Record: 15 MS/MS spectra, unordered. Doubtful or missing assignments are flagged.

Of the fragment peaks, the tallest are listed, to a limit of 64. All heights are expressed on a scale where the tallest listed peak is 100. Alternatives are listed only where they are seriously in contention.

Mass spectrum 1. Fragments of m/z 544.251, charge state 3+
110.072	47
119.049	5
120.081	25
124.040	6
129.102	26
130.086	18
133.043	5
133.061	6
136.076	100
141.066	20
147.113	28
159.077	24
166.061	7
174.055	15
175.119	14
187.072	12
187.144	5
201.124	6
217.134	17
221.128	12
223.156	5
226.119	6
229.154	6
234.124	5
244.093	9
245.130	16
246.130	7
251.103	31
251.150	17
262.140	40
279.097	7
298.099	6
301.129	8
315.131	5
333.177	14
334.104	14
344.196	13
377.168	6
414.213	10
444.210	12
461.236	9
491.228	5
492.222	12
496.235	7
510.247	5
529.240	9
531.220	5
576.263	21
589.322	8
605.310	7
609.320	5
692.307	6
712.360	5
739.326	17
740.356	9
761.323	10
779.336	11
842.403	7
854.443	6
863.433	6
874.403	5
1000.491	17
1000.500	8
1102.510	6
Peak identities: 147.113 -> y1 | 262.140 -> y2 | 333.177 -> y3 | 461.236 -> y4 | 576.263 -> y5 | 739.326 -> y6 | 1102.510 -> y9 | 279.097 -> b2 | 529.240 -> b4 | 692.307 -> b5 | 779.336 -> b6 | 129.102 -> y1-H2O | 130.086 -> y1-NH3 | 444.210 -> y4-NH3 | 761.323 -> b6-H2O | 874.403 -> b7-H2O | 251.103 -> a2 | 159.077 -> internal AD-CO | 187.072 -> internal AD | 201.124 -> internal SL | 223.156 -> internal LH-CO | 244.093 -> internal DQ | 251.150 -> internal LH | 301.129 -> internal HY | 315.131 -> internal DQA | 414.213 -> internal YLH | 110.072 -> Imm-H | 136.076 -> Imm-Y
Suggested sequence: N(deam)YLHYSLYDQADK
Match confidence: 98%
Could also be: none
Mods: deamidation on N1 | Theoretical neutral mass: 1629.7311 Da | Bonds covered: 10 of 12

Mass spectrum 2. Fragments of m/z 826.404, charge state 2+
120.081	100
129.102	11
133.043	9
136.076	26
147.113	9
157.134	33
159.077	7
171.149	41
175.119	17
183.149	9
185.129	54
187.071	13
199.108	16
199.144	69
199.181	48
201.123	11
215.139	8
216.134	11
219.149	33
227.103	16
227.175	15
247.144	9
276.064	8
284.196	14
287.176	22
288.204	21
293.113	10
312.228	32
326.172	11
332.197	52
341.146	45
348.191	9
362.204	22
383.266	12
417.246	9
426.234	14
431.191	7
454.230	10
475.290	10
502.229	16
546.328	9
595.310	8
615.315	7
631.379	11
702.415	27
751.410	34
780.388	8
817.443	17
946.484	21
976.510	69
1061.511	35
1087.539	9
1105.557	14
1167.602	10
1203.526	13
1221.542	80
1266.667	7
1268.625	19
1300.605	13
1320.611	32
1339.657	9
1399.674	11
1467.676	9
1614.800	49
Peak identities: 175.119 -> y1 | 288.204 -> y2 | 417.246 -> y3 | 631.379 -> y5 | 702.415 -> y6 | 817.443 -> y7 | 946.484 -> y8 | 1061.511 -> y9 | 1221.542 -> y10 | 1320.611 -> y11 | 1467.676 -> y12 | 185.129 -> b2 | 332.197 -> b3 | 1203.526 -> y10-H2O | 157.134 -> a2 | 120.081 -> Imm-F | 133.043 -> Imm-C(cam)
Suggested sequence: ALFVC(cam)DEDATLELR
Match confidence: 99%
Could also be: none
Mods: carbamidomethylation on C5 | Theoretical neutral mass: 1650.7923 Da | Bonds covered: 11 of 13

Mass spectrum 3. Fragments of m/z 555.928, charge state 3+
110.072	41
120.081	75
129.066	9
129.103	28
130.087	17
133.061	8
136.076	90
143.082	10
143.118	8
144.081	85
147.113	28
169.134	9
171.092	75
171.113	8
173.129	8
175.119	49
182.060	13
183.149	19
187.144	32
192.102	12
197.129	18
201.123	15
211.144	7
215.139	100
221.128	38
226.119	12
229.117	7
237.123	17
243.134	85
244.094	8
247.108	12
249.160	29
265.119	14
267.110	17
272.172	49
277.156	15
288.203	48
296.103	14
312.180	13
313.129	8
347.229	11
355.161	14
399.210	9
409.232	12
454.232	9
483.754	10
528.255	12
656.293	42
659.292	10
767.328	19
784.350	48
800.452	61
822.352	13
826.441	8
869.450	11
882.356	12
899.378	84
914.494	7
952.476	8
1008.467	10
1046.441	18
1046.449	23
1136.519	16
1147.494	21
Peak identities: 175.119 -> y1 | 272.172 -> y2 | 409.232 -> y3 | 656.293 -> y5 | 784.350 -> y6 | 899.378 -> y7 | 1046.449 -> y8 | 1147.494 -> y9 | 243.134 -> b2 | 767.328 -> y6-NH3 | 882.356 -> y7-NH3 | 215.139 -> a2 | 237.123 -> internal YT-CO | 244.094 -> internal N(deam)Q | 247.108 -> internal YT-H2O | 249.160 -> internal IY-CO | 265.119 -> internal YT | 277.156 -> internal IY | 110.072 -> Imm-H | 120.081 -> Imm-F | 136.076 -> Imm-Y
Suggested sequence: LEIYTFN(deam)QSC(cam)HPR
Match confidence: 99%
Could also be: none
Mods: deamidation on N7 and carbamidomethylation on C10 | Theoretical neutral mass: 1664.7617 Da | Bonds covered: 9 of 12

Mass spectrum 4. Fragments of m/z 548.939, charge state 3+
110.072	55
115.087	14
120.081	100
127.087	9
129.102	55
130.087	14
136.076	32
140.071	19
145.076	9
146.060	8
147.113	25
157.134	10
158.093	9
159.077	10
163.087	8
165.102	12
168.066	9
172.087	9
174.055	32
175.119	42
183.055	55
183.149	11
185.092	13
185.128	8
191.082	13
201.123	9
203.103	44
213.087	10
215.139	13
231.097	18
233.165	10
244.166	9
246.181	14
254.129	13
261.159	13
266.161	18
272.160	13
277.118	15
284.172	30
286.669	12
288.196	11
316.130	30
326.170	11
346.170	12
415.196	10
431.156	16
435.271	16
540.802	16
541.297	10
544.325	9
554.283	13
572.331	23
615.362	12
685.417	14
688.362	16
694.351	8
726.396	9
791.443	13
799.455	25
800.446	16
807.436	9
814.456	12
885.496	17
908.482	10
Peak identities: 147.113 -> y1 | 284.172 -> y2 | 544.325 -> y4 | 615.362 -> y5 | 814.456 -> y7 | 885.496 -> y8 | 231.097 -> b2 | 129.102 -> y1-H2O | 130.087 -> y1-NH3 | 266.161 -> y2-H2O | 726.396 -> y6-NH3 | 213.087 -> b2-H2O | 203.103 -> a2 | 415.196 -> internal PW(diox)V | 431.156 -> internal DPW(diox) | 110.072 -> Imm-H | 120.081 -> Imm-F
Suggested sequence: TEDPW(diox)VAAQAFIHK
Match confidence: 85%
Could also be: none
Mods: dioxidation on W5 | Theoretical neutral mass: 1643.7944 Da | Bonds covered: 7 of 13

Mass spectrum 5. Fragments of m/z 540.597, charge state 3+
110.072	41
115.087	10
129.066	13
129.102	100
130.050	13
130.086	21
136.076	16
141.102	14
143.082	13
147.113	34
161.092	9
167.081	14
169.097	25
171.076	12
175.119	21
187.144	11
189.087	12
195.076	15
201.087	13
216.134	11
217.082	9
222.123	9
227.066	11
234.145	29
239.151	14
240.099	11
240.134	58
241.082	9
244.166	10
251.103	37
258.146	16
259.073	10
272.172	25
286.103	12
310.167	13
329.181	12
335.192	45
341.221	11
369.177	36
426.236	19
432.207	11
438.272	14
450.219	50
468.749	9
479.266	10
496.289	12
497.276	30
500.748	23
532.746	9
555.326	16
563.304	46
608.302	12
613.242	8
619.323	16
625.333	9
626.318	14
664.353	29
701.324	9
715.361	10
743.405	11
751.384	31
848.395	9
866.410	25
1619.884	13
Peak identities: 147.113 -> y1 | 234.145 -> y2 | 335.192 -> y3 | 450.219 -> y4 | 563.304 -> y5 | 664.353 -> y6 | 751.384 -> y7 | 866.410 -> y8 | 258.146 -> b2 | 426.236 -> b4 | 497.276 -> b5 | 626.318 -> b6 | 129.102 -> y1-H2O | 130.086 -> y1-NH3 | 216.134 -> y2-H2O | 432.207 -> y4-H2O | 848.395 -> y8-H2O | 240.134 -> b2-H2O | 169.097 -> b3-H2O(2+) | 479.266 -> b5-H2O | 608.302 -> b6-H2O | 369.177 -> b7-NH3(2+) | 115.087 -> internal AA-CO | 143.082 -> internal AA | 161.092 -> internal ST-CO | 171.076 -> internal ST-H2O | 189.087 -> internal ST | 201.087 -> internal AE | 217.082 -> internal DT
Suggested sequence: KQ(deam)PAAEQDSTLDTSK
Match confidence: 90%
Could also be: none
Mods: deamidation on Q2 | Theoretical neutral mass: 1618.7686 Da | Bonds covered: 12 of 14

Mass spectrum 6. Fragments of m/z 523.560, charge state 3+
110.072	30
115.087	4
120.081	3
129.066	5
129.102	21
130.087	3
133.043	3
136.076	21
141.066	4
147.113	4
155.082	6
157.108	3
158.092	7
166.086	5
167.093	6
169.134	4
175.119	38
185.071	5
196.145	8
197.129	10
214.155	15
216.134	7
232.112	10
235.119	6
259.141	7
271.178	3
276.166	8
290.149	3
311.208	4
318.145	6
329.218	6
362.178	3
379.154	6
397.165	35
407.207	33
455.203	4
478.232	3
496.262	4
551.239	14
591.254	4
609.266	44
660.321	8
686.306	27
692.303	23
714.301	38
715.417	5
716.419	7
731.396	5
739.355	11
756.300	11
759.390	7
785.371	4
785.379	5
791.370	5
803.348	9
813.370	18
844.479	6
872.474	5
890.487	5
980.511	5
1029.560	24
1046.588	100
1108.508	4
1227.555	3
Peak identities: 175.119 -> y1 | 276.166 -> y2 | 407.207 -> y3 | 609.266 -> y5 | 756.300 -> y6 | 397.165 -> b3 | 551.239 -> b5 | 714.301 -> b6 | 813.370 -> b7 | 157.108 -> y1-H2O | 158.092 -> y1-NH3 | 259.141 -> y2-NH3 | 591.254 -> y5-H2O | 692.303 -> y6-CH4SO | 791.370 -> y7-CH4SO | 1108.508 -> y10-CH4SO | 379.154 -> b3-H2O | 133.043 -> a1 | 232.112 -> a2 | 686.306 -> a6 | 785.379 -> a7 | 155.082 -> internal PG | 235.119 -> internal HP | 318.145 -> internal PGY | 455.203 -> internal HPGY | 110.072 -> Imm-H | 136.076 -> Imm-Y
Suggested sequence: C(cam)VHPGYVM(ox)SDMTR
Match confidence: 99%
Could also be: none
Mods: carbamidomethylation on C1 and oxidation on M8 | Theoretical neutral mass: 1567.6582 Da | Bonds covered: 8 of 12

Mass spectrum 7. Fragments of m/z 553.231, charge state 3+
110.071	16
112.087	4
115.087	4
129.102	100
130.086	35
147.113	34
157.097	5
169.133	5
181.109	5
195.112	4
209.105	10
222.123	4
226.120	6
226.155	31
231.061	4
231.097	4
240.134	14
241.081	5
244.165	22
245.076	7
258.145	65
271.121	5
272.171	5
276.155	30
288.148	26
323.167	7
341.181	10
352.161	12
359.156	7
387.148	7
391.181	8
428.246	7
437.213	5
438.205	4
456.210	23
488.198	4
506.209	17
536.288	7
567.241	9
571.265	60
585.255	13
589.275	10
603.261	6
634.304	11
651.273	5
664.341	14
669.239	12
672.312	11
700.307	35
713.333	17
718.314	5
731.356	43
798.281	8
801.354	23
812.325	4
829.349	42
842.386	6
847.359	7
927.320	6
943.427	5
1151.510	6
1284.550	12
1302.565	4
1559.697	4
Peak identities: 147.113 -> y1 | 276.155 -> y2 | 391.181 -> y3 | 506.209 -> y4 | 634.304 -> y5 | 731.356 -> y6 | 288.148 -> b2 | 669.239 -> b5 | 798.281 -> b6 | 927.320 -> b7 | 129.102 -> y1-H2O | 130.086 -> y1-NH3 | 258.145 -> y2-H2O | 488.198 -> y4-H2O | 842.386 -> y7-H2O | 271.121 -> b2-NH3 | 571.265 -> b5-H3PO4 | 700.307 -> b6-H3PO4 | 829.349 -> b7-H3PO4 | 1284.550 -> b11-H3PO4 | 226.155 -> internal PK | 231.061 -> internal DD | 245.076 -> internal DE | 341.181 -> internal PKD | 359.156 -> internal KDD | 456.210 -> internal PKDD | 585.255 -> internal PKDDE | 112.087 -> Imm-R-NH3
Suggested sequence: RMS(ph)VDEEPKDDEK
Match confidence: 95%
Could also be: none
Mods: phosphorylation on S3 | Theoretical neutral mass: 1656.6702 Da | Bonds covered: 9 of 12

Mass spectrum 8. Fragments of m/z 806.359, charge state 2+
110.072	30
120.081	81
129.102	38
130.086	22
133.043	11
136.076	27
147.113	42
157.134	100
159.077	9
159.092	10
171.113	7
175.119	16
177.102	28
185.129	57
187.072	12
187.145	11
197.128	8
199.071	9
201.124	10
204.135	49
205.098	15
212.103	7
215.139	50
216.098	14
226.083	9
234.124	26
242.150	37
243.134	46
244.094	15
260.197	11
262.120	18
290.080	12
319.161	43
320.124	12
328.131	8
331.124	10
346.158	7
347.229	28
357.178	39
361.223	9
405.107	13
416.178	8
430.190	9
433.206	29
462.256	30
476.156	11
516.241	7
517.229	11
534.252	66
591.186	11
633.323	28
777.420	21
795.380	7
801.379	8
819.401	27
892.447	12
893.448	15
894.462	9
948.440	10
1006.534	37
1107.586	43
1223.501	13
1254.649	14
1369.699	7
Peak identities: 147.113 -> y1 | 204.135 -> y2 | 319.161 -> y3 | 433.206 -> y4 | 534.252 -> y5 | 633.323 -> y6 | 819.401 -> y7 | 948.440 -> y8 | 1223.501 -> y10 | 185.129 -> b2 | 242.150 -> b3 | 129.102 -> y1-H2O | 130.086 -> y1-NH3 | 416.178 -> y4-NH3 | 516.241 -> y5-H2O | 517.229 -> y5-NH3 | 157.134 -> a2 | 171.113 -> internal LG | 177.102 -> internal GF-CO | 201.124 -> internal VT | 205.098 -> internal GF | 216.098 -> internal TN | 290.080 -> internal C(cam)E | 320.124 -> internal GFD | 331.124 -> internal TNN(deam) | 405.107 -> internal DC(cam)E | 430.190 -> internal VTNN(deam) | 591.186 -> internal DC(cam)EW | 120.081 -> Imm-F | 133.043 -> Imm-C(cam) | 159.092 -> Imm-W
Suggested sequence: ALGFDC(cam)EWVTNN(deam)GK
Match confidence: 99%
Could also be: none
Mods: carbamidomethylation on C6 and deamidation on N12 | Theoretical neutral mass: 1610.7035 Da | Bonds covered: 11 of 13

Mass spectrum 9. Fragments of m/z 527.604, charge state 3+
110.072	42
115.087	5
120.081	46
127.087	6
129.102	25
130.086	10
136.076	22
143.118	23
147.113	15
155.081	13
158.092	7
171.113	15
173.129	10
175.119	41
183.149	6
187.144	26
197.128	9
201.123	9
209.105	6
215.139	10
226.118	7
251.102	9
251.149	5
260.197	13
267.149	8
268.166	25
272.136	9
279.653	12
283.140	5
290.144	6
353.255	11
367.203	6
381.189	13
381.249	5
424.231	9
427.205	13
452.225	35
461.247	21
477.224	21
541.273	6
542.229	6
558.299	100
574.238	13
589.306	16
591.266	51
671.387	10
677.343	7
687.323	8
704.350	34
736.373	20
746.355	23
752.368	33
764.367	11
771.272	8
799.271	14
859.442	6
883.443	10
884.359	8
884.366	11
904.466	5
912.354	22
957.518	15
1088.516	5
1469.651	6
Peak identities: 175.119 -> y1 | 477.224 -> y4 | 591.266 -> y5 | 704.350 -> y6 | 904.466 -> y8 | 381.189 -> b4 | 452.225 -> b5 | 677.343 -> b7 | 764.367 -> b8 | 158.092 -> y1-NH3 | 272.136 -> y2-NH3 | 574.238 -> y5-NH3 | 687.323 -> y6-NH3 | 155.081 -> b2-H2O | 226.118 -> b3-H2O | 746.355 -> b8-H2O | 859.442 -> b9-H2O | 424.231 -> a5 | 736.373 -> a8 | 110.072 -> Imm-H
Suggested sequence: ATAHAPQSLLNGMNR
Match confidence: 99%
Could also be: none
Mods: none | Theoretical neutral mass: 1579.7889 Da | Bonds covered: 8 of 14

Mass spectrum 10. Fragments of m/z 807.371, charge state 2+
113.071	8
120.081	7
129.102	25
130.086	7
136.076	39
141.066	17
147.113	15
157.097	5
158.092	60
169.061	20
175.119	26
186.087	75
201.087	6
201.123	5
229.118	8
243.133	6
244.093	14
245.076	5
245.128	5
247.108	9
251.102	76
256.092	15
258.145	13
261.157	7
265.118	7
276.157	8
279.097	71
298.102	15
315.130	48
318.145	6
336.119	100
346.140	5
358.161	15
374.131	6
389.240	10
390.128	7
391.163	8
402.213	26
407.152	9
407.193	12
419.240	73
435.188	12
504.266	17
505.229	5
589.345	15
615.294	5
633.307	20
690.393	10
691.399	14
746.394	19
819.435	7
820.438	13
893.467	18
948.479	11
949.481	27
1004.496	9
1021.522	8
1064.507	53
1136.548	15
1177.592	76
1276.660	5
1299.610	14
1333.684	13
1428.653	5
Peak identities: 147.113 -> y1 | 276.157 -> y2 | 389.240 -> y3 | 504.266 -> y4 | 633.307 -> y5 | 746.394 -> y6 | 893.467 -> y7 | 1021.522 -> y8 | 1136.548 -> y9 | 1299.610 -> y10 | 1428.653 -> y11 | 186.087 -> b2 | 315.130 -> b3 | 129.102 -> y1-H2O | 130.086 -> y1-NH3 | 258.145 -> y2-H2O | 615.294 -> y5-H2O | 1004.496 -> y8-NH3 | 169.061 -> b2-NH3 | 298.102 -> b3-NH3 | 158.092 -> a2 | 358.161 -> internal LED | 391.163 -> internal DQF | 505.229 -> internal FLED | 120.081 -> Imm-F | 136.076 -> Imm-Y
Suggested sequence: NAEYDQFLEDLQ(deam)K
Match confidence: 99%
Could also be: none
Mods: deamidation on Q12 | Theoretical neutral mass: 1612.7257 Da | Bonds covered: 11 of 12

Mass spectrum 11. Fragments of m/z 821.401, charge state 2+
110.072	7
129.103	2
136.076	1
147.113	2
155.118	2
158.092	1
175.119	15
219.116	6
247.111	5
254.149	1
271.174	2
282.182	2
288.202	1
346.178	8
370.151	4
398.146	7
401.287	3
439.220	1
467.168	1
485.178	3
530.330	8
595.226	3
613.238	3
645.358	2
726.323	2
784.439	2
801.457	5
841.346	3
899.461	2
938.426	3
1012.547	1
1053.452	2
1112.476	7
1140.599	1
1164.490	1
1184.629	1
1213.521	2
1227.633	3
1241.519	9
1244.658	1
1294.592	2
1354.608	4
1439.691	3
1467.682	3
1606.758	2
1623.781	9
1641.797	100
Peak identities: 175.119 -> y1 | 288.202 -> y2 | 401.287 -> y3 | 530.330 -> y4 | 645.358 -> y5 | 801.457 -> y6 | 1244.658 -> y10 | 398.146 -> b3 | 485.178 -> b4 | 613.238 -> b5 | 726.323 -> b6 | 841.346 -> b7 | 1112.476 -> b9 | 1241.519 -> b10 | 1354.608 -> b11 | 1467.682 -> b12 | 158.092 -> y1-NH3 | 271.174 -> y2-NH3 | 784.439 -> y6-NH3 | 899.461 -> y7-NH3 | 1012.547 -> y8-NH3 | 1140.599 -> y9-NH3 | 1227.633 -> y10-NH3 | 467.168 -> b4-H2O | 595.226 -> b5-H2O | 370.151 -> a3 | 1213.521 -> a10 | 1439.691 -> a12 | 1641.797 -> precursor | 110.072 -> Imm-H | 136.076 -> Imm-Y
Suggested sequence: YN(-nh3)HSQIDRDEIIR
Match confidence: 70%
Could also be: none

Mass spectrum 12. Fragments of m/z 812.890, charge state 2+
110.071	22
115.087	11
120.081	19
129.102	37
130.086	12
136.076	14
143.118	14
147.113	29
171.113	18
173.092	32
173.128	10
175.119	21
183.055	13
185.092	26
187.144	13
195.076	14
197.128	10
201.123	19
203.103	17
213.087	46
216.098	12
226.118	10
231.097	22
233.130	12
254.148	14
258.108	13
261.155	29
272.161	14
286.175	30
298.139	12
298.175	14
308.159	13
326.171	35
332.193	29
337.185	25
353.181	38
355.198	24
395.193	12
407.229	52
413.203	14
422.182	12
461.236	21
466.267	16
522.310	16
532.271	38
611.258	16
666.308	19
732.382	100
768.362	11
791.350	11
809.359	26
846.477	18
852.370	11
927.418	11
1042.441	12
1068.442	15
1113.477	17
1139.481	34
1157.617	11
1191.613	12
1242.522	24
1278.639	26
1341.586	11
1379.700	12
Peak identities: 147.113 -> y1 | 407.229 -> y3 | 666.308 -> y6 | 852.370 -> y8 | 1068.442 -> y10 | 1139.481 -> y11 | 171.113 -> b2 | 272.161 -> b3 | 129.102 -> y1-H2O | 130.086 -> y1-NH3 | 254.148 -> b3-H2O | 355.198 -> b4-H2O | 143.118 -> a2 | 286.175 -> internal TIA | 136.076 -> Imm-Y
Suggested sequence: GLTTIATDADGSDPYK
Match confidence: 99%
Could also be: none
Mods: none | Theoretical neutral mass: 1623.7628 Da | Bonds covered: 8 of 15

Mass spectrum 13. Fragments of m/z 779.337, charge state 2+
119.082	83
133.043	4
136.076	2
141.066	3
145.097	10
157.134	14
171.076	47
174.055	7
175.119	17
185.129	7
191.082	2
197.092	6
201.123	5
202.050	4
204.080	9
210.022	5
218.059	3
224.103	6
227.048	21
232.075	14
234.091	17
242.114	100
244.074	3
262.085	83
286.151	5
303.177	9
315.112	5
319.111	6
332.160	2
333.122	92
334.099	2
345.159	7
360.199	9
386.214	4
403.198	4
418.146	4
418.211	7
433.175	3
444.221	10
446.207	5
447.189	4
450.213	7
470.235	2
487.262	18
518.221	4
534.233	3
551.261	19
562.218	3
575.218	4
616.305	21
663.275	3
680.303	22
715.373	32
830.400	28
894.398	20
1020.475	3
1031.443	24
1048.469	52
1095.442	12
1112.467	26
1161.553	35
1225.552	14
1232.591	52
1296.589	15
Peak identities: 175.119 -> y1 | 303.177 -> y2 | 450.213 -> y3 | 551.261 -> y4 | 680.303 -> y5 | 894.398 -> y7 | 1112.467 -> y8 | 1225.552 -> y9 | 1296.589 -> y10 | 262.085 -> b2 | 333.122 -> b3 | 446.207 -> b4 | 286.151 -> y2-NH3 | 386.214 -> y3-CH4SO | 487.262 -> y4-CH4SO | 534.233 -> y4-NH3 | 616.305 -> y5-CH4SO | 663.275 -> y5-NH3 | 715.373 -> y6-CH4SO | 830.400 -> y7-CH4SO | 1048.469 -> y8-CH4SO | 1095.442 -> y8-NH3 | 1161.553 -> y9-CH4SO | 1232.591 -> y10-CH4SO | 244.074 -> b2-H2O | 315.112 -> b3-H2O | 234.091 -> a2 | 418.211 -> a4 | 345.159 -> internal C(cam)AI | 403.198 -> internal AIW(diox) | 433.175 -> internal W(diox)DV | 447.189 -> internal IW(diox)D | 518.221 -> internal AIW(diox)D | 562.218 -> internal W(diox)DVE | 133.043 -> Imm-C(cam)
Suggested sequence: TC(cam)AIW(diox)DVETM(ox)QR
Match confidence: 90%
Could also be: none
Mods: carbamidomethylation on C2, dioxidation on W5 and oxidation on M10 | Theoretical neutral mass: 1556.6599 Da | Bonds covered: 9 of 11

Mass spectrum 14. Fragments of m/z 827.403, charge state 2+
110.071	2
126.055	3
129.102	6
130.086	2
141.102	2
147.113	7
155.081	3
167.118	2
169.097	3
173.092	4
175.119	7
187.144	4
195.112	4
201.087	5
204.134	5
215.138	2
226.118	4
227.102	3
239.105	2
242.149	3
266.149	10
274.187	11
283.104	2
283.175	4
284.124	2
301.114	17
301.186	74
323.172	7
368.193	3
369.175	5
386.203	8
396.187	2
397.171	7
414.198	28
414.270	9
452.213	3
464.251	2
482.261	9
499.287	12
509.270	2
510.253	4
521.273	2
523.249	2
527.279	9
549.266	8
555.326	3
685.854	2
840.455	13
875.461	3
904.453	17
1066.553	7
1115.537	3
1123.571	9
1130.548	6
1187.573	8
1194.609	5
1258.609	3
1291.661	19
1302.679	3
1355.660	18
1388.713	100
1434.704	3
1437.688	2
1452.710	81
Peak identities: 175.119 -> y1 | 274.187 -> y2 | 904.453 -> y8 | 1130.548 -> y10 | 1187.573 -> y11 | 1258.609 -> y12 | 1355.660 -> y13 | 1452.710 -> y14 | 201.087 -> b2 | 523.249 -> b6 | 386.203 -> y3-NH3 | 840.455 -> y8-CH4SO | 1066.553 -> y10-CH4SO | 1123.571 -> y11-CH4SO | 1194.609 -> y12-CH4SO | 1291.661 -> y13-CH4SO | 1388.713 -> y14-CH4SO | 1434.704 -> y14-H2O | 173.092 -> a2 | 226.118 -> internal PAG | 266.149 -> internal PPA | 284.124 -> internal GPE | 323.172 -> internal PPAG | 452.213 -> internal PAGPE | 549.266 -> internal PPAGPE
Suggested sequence: AEPPAGPEPGTVM(ox)EVR with an M+1 precursor
Match confidence: 75%
Could also be: AEPPAGPEP(ox)GTVMEVR with an M+1 precursor (20%)

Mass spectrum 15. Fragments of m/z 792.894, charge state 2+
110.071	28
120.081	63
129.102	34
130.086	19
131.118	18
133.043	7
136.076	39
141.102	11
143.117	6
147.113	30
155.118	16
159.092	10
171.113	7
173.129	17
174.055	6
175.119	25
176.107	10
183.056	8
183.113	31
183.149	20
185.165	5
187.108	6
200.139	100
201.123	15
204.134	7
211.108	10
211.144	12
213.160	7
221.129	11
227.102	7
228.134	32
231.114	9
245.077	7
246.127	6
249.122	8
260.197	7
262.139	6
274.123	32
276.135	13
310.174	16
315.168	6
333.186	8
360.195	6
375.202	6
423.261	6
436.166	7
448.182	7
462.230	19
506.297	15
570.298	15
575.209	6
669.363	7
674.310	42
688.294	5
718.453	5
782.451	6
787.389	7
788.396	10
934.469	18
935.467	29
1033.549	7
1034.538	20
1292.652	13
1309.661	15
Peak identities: 147.113 -> y1 | 310.174 -> y2 | 423.261 -> y3 | 570.298 -> y4 | 669.363 -> y5 | 782.451 -> y6 | 228.134 -> b2 | 315.168 -> b3 | 129.102 -> y1-H2O | 130.086 -> y1-NH3 | 506.297 -> y4-CH4SO | 718.453 -> y6-CH4SO | 1292.652 -> y11-CH4SO | 211.108 -> b2-NH3 | 200.139 -> a2 | 360.195 -> internal LVM(ox) | 136.076 -> Imm-Y | 159.092 -> Imm-W
Suggested sequence: NLSGDEWLVM(ox)LYK with an M+1 precursor
Match confidence: 99%
Could also be: none
Mods: oxidation on M10 | Theoretical neutral mass: 1582.7701 Da | Bonds covered: 8 of 12

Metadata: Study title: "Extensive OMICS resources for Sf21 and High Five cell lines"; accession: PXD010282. Species in the dataset: Spodoptera frugiperda and Trichoplusia ni. Digestion: trypsin. Where isotope peaks gave a fragment's charge, it was converted to its singly charged m/z.